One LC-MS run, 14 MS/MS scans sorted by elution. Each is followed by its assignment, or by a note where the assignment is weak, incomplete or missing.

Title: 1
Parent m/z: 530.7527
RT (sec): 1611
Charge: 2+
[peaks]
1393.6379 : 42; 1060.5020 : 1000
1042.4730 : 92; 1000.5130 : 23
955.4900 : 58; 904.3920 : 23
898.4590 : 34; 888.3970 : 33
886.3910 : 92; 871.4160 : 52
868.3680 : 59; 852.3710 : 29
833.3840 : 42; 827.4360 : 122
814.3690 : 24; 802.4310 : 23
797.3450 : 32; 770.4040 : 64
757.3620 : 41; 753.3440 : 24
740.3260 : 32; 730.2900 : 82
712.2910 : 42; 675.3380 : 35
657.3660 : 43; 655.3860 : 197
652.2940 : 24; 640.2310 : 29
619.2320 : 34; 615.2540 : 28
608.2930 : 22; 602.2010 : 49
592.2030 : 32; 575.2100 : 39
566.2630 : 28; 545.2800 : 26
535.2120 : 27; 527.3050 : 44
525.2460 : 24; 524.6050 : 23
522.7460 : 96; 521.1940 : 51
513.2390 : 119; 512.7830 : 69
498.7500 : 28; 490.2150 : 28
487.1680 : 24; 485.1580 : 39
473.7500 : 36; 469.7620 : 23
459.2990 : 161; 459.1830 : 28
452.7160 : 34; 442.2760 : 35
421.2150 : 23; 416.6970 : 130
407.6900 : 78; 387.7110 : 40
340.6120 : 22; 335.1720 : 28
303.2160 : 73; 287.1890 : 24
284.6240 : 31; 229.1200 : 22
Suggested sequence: DLYDAGVKR with an aluminium ion in place of three protons (+23.958 Da); the site is not settled
Assignment confidence: highly likely
Annotated peaks: y2 303.22; y4 459.30; y6^2 335.17; y7^2 416.70; b2 229.12; b5 602.20; b8 886.39; y4-NH3 442.28; y6-NH3 652.29; y7-H2O 814.37; y7-H2O^2 407.69; b8-H2O 868.37; parent 1060.50

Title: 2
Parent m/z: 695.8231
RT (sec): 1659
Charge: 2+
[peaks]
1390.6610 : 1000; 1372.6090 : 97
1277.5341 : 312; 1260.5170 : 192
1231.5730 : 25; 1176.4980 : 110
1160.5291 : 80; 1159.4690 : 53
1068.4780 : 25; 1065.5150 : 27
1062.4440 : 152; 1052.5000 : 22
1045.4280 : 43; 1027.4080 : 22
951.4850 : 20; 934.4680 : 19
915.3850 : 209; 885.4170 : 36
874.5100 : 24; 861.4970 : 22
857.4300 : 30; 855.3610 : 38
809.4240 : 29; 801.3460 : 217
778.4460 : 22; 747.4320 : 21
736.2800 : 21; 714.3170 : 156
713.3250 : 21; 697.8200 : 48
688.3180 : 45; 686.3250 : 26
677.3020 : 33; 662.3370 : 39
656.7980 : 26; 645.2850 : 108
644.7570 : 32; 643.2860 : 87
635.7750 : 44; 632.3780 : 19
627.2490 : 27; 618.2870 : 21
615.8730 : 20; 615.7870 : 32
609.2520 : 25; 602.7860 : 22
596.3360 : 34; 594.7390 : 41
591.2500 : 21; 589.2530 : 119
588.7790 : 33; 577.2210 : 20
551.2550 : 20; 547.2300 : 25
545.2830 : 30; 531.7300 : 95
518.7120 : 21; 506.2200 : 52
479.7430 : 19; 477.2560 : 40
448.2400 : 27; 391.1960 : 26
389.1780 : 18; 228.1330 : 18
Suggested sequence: ITNFNSAHDTDR
Assignment confidence: almost certain
Annotated peaks: y3 391.20; y4 506.22; y5 643.29; y6 714.32; y7 801.35; y8 915.39; y9 1062.44; y9^2 531.73; y10 1176.50; y11 1277.53; b8 885.42; b10^2 551.26; y9-NH3 1045.43; y10-NH3 1159.47; y11-NH3 1260.52

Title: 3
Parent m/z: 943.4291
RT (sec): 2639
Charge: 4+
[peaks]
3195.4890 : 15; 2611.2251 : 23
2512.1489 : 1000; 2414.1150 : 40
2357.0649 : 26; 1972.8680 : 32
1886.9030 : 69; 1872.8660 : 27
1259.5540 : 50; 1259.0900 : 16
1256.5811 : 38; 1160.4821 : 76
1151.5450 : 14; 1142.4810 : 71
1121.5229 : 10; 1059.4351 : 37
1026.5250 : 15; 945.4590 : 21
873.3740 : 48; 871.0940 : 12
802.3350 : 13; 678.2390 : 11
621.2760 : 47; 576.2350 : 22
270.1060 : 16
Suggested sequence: M(ox)QVSNPEAGETVPGGQAQTGASTESGRQEWSSTHPR
Assignment confidence: about even
Annotated peaks: y17 1872.87; y24 2512.15; y24^2 1256.58; y25 2611.23; y25^3 871.09; y31 3195.49; b5 576.24; b7 802.34; b8 873.37; b10 1059.44; b11 1160.48; b12 1259.55; b11-H2O 1142.48

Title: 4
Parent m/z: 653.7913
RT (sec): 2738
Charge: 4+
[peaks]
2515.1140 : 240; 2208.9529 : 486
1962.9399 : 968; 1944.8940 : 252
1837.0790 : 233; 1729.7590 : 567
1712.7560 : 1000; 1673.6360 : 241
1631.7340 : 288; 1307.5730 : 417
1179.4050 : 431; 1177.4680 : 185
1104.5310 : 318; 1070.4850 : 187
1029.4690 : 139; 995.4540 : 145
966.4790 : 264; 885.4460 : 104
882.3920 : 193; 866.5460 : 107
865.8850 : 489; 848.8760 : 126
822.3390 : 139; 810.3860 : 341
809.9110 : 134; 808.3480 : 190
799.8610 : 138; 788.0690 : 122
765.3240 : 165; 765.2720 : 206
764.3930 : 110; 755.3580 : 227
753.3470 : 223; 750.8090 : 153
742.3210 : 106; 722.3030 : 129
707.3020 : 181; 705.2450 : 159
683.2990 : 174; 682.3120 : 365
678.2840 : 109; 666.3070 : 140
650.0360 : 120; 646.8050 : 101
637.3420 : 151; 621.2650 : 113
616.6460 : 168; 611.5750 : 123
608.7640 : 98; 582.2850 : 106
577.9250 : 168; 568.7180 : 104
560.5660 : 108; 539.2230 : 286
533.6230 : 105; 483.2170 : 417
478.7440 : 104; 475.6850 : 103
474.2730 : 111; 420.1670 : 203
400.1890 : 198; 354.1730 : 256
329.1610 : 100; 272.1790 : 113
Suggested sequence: AQEAPGQAEPPAAAEVQGAGNENEPR + an aluminium ion in place of three protons (+23.958 Da) (site open)
Assignment confidence: about even
Annotated peaks: y4 539.22; y7^2 420.17; y17^2 865.89; b4 400.19; b7 682.31; b8 753.35; b9 882.39; b21 1944.89; y6-NH3 765.27; y9-NH3^2 475.69; y11-NH3 1177.47; y16-H2O^2 808.35; y17-H2O 1712.76; int. APGQ 354.17; int. PGQAE 483.22

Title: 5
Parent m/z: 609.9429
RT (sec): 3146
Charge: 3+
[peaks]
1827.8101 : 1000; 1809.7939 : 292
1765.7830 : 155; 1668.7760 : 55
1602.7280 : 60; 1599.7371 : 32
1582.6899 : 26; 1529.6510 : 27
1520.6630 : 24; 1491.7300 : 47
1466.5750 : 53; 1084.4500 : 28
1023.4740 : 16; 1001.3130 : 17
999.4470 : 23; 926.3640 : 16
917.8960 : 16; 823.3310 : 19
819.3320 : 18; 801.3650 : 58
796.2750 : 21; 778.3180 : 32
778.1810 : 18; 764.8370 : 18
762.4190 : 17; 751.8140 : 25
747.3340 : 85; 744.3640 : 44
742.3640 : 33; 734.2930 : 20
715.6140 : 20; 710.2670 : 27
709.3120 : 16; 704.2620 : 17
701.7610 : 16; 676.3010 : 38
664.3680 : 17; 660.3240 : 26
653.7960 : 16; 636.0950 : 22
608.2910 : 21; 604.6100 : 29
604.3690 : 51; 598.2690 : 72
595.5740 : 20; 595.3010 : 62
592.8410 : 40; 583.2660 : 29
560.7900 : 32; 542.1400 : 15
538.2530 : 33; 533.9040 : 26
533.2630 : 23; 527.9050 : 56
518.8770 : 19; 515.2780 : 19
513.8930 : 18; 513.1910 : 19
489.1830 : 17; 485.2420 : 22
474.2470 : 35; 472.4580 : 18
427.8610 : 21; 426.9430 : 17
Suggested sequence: DLAGEEAFRAPNTDAAR with an aluminium ion in place of three protons (+23.958 Da); the site is not settled
Assignment confidence: about even
Annotated peaks: y5 533.26; y7 744.36; y11^2 595.30; y14^2 764.84; y15 1599.74; y15^3 533.90; b7 710.27; b10 1084.45; b15 1582.69; parent 1827.81

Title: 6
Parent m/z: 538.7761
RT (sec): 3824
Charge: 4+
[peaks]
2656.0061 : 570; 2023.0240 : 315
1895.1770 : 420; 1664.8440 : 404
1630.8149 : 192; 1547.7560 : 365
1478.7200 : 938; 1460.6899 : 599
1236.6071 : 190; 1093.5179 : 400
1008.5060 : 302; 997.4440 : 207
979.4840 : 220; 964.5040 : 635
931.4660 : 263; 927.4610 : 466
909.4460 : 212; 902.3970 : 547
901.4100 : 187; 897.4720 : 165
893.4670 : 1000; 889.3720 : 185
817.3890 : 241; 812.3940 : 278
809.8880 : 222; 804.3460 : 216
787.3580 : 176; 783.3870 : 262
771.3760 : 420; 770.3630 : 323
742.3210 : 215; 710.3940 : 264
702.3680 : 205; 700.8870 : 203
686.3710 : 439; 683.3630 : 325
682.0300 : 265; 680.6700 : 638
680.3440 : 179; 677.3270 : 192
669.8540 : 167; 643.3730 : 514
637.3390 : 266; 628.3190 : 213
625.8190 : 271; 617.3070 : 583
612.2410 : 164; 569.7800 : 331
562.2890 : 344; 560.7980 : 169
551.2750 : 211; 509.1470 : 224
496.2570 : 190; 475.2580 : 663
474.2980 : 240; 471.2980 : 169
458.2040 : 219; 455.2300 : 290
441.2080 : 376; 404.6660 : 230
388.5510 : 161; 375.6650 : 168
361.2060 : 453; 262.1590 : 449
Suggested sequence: IPPYHYIHVLDQNSNVSR
Assignment confidence: highly likely
Annotated peaks: y4 475.26; y5 562.29; b6 771.38; b9^2 560.80; y7-NH3 787.36; y8-H2O 901.41; y8-NH3 902.40

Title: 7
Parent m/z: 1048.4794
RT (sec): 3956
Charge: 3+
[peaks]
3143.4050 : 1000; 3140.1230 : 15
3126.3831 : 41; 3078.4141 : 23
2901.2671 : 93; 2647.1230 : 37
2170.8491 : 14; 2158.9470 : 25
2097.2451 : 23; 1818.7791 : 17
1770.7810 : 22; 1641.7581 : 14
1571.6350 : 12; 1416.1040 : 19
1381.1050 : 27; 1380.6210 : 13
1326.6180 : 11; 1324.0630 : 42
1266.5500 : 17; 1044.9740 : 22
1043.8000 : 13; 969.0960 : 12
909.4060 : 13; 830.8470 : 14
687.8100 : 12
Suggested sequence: LQAALDDEEAGGRPAM(ox)EPGN(deam)GSLDLGGDSAGR
Assignment confidence: about even
Annotated peaks: y19^2 909.41; y23 2158.95; y26^2 1266.55; y27 2647.12; y27^2 1324.06; y28^2 1380.62; y29^2 1416.10; b13 1326.62; b16 1641.76; b17 1770.78; parent 3143.41

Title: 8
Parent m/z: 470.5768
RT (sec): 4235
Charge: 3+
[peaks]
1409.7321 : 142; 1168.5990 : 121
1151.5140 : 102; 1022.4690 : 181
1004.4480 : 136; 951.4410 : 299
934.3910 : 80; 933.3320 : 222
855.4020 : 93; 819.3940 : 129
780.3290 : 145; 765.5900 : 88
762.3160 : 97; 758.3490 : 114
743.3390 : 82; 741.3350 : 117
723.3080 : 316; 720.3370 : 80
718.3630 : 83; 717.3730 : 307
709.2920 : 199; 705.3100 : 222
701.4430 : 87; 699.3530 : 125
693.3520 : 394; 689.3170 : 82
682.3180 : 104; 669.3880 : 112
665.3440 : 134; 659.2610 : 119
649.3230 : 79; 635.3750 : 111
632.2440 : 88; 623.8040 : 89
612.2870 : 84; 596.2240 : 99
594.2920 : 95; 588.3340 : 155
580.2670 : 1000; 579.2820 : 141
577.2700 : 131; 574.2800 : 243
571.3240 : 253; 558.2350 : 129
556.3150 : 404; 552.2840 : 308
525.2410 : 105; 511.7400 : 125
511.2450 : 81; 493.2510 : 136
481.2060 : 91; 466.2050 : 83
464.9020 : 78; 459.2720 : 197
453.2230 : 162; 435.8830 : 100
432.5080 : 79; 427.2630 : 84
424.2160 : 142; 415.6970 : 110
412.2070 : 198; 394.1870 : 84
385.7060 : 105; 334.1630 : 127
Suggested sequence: NKLAELEEALQK with an aluminium ion in place of three protons (+23.958 Da); the site is not settled
Assignment confidence: highly likely
Annotated peaks: y5 588.33; y6 741.34; b4 427.26; b5 556.32; b6 669.39; b8 951.44; b9 1022.47; b9^2 511.74; b9-H2O 1004.45; b11-NH3^2 623.80; parent-NH3^3 464.90

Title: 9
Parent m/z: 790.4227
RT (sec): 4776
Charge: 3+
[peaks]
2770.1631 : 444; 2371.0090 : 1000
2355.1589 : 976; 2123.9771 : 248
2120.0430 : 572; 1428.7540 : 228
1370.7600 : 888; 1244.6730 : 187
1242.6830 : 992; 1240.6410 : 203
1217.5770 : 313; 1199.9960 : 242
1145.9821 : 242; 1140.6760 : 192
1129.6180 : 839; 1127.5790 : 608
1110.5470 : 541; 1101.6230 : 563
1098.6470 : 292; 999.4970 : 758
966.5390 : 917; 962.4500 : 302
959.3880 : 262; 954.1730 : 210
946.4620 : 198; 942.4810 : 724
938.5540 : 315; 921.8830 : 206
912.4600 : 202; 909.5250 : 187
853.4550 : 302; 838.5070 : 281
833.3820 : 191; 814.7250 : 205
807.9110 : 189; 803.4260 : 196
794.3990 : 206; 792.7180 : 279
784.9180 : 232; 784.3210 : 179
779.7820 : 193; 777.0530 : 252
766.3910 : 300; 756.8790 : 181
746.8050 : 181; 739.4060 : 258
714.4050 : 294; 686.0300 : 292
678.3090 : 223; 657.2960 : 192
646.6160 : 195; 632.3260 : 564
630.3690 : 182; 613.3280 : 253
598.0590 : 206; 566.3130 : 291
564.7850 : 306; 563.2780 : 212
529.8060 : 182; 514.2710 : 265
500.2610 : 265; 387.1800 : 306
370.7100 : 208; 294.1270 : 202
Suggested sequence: LRNNQLVAGYLQGPNVNLEEK
Assignment confidence: highly likely
Annotated peaks: y5 632.33; y8 942.48; y9 999.50; y9^2 500.26; y10 1127.58; y11 1240.64; y14^2 766.39; b8 909.53; b9 966.54; b10 1129.62; b11 1242.68; b12 1370.76; b13^2 714.41; y3-H2O 387.18; y10-NH3 1110.55; b11-NH3^2 613.33; a9 938.55; a10 1101.62

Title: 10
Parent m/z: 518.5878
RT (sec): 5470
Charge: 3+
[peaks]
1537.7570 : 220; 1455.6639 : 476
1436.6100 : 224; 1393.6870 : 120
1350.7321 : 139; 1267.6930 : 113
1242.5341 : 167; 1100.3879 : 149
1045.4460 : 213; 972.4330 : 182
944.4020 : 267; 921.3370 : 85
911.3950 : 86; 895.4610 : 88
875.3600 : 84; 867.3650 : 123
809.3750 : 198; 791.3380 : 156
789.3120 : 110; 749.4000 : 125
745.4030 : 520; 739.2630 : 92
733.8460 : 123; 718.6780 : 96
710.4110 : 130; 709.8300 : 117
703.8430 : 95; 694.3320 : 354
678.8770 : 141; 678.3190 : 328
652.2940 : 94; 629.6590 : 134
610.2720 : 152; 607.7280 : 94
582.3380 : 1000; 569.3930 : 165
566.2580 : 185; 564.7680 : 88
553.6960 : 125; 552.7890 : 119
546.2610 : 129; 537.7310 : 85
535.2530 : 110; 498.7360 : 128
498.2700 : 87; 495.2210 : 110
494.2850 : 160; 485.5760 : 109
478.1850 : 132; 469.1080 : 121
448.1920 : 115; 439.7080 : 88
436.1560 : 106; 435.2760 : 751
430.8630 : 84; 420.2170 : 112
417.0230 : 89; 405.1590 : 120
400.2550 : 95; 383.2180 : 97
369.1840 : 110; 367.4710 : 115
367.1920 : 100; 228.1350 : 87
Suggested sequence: VVLDDKDYFLFR, carrying an aluminium ion in place of three protons (+23.958 Da) at an undetermined site
Assignment confidence: highly likely
Annotated peaks: y3 435.28; y4 582.34; y5 745.40; y9 1242.53; y10^2 678.32; b6 694.33; b7 809.38; b8 972.43; b7-H2O 791.34

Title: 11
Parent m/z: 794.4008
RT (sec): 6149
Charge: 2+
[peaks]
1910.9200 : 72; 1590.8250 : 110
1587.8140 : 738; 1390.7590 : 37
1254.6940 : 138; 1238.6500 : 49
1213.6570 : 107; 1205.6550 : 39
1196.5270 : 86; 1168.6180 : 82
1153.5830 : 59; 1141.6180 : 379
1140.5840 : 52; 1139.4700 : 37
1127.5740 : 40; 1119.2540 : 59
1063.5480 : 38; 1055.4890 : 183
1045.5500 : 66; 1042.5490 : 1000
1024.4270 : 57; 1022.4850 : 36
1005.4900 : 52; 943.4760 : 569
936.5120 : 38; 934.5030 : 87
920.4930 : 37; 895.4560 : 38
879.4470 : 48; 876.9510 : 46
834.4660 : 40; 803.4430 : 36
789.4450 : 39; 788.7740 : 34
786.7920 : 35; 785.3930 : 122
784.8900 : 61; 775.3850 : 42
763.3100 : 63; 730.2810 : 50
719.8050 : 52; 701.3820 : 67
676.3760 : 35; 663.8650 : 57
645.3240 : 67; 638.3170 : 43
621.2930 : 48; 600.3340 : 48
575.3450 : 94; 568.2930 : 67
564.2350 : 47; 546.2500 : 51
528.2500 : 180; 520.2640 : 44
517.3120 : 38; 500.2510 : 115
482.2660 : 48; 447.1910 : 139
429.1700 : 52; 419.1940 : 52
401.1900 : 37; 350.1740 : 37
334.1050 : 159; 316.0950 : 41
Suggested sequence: EGM(ox)LVVN(-nh3)GVDLLSSR
Assignment confidence: more likely than not
Annotated peaks: y5 575.35; y7 789.45; y9 943.48; y10 1042.55; y11 1141.62; y12 1254.69; y13^2 701.38; b3 334.11; b4 447.19; b5 546.25; b6 645.32; b3-H2O 316.10; b4-H2O 429.17; b5-H2O 528.25; a4 419.19; parent-H2O^2 785.39

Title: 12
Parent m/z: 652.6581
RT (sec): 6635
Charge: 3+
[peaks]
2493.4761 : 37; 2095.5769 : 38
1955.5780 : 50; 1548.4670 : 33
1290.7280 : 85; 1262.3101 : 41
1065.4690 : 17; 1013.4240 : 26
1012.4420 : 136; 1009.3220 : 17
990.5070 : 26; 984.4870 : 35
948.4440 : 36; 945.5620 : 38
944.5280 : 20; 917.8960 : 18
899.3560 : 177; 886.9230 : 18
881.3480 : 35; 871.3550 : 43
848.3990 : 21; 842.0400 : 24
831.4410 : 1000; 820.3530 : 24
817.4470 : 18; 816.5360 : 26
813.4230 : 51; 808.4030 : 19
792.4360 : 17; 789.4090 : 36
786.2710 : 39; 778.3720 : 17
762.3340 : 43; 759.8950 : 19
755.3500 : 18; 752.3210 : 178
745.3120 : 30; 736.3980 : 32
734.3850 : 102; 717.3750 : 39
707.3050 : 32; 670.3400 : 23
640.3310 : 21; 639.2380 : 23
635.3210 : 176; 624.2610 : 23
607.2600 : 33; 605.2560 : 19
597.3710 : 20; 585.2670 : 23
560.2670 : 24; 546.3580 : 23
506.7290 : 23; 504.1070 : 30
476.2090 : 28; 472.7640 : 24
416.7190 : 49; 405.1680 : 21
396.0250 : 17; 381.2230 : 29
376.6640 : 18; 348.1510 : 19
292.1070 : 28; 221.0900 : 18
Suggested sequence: LAM(diox)QEFM(ox)ILPVGAANFR
Assignment confidence: highly likely
Annotated peaks: y6 635.32; y7 734.39; y8 831.44; y9 944.53; y9^2 472.76; b3 348.15; b4 476.21; b5 605.26; b6 752.32; b7 899.36; b8 1012.44; b7-H2O 881.35; b8-CH4SO 948.44

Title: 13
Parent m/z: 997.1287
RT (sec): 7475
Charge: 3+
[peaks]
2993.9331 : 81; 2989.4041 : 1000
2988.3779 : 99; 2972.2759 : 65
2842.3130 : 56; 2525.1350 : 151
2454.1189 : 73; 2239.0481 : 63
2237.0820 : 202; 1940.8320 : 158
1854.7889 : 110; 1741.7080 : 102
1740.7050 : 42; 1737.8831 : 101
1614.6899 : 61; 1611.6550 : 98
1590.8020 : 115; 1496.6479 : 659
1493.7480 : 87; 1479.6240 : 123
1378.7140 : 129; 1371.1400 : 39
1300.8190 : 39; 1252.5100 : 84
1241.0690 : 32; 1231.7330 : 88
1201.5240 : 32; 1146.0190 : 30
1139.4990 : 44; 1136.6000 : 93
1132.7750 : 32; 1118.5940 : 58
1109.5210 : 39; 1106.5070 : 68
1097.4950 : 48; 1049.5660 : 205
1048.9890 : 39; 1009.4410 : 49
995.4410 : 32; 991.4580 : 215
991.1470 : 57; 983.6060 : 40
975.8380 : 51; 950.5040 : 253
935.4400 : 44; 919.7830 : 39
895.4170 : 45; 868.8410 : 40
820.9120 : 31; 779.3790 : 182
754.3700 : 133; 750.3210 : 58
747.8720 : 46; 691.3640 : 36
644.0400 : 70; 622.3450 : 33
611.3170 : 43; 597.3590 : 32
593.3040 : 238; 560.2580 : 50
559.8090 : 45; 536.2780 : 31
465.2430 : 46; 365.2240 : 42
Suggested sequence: SFIKDYPVVSIEDPFDQDDWGAW(kyn)QK
Assignment confidence: highly likely
Annotated peaks: y3 465.24; y4 536.28; y5 593.30; y6 779.38; y8 1009.44; y10 1252.51; y12 1496.65; y13 1611.66; y14 1740.71; y16 1940.83; b6 754.37; b8 950.50; b9 1049.57; b10 1136.60; b12 1378.71; b13 1493.75; b14 1590.80; b15 1737.88; b21 2454.12; b22 2525.14; y12-NH3 1479.62; y19-H2O^2 1109.52; b10-H2O 1118.59; b19-NH3^2 1097.50; parent-H2O^3 991.15; parent-NH3^3 991.46

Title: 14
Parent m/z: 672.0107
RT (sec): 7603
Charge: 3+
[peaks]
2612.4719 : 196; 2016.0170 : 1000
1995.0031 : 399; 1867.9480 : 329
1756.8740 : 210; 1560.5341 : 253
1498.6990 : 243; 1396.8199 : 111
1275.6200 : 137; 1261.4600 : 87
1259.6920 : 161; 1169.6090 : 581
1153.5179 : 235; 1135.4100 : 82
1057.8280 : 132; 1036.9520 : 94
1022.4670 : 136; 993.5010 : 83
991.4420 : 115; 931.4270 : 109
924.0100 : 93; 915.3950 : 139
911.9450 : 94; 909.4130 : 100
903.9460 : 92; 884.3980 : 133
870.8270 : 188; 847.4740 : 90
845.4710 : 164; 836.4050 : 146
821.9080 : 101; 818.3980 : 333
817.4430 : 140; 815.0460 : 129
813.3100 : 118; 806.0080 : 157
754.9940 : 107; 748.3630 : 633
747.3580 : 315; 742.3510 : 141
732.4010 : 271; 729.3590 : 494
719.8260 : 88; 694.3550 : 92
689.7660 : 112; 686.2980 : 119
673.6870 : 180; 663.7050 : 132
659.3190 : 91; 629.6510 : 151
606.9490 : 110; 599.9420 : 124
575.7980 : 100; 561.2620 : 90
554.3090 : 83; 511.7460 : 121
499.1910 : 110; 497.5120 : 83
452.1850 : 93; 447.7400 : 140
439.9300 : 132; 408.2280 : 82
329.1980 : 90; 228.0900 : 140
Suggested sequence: KEDLVFIFWAPESAPLK plus an aluminium ion in place of three protons (+23.958 Da), site not determined
Assignment confidence: about even
Annotated peaks: y8 836.41; y9^2 511.75; y15 1756.87; b6 732.40; b7 845.47; b16 1867.95; y7-H2O 747.36; y8-H2O 818.40

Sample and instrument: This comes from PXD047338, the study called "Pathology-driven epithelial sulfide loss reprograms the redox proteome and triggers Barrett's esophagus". Species of origin: Homo sapiens. Peptides were produced with trypsin as the protease. Spectra from timsTOF Pro 2.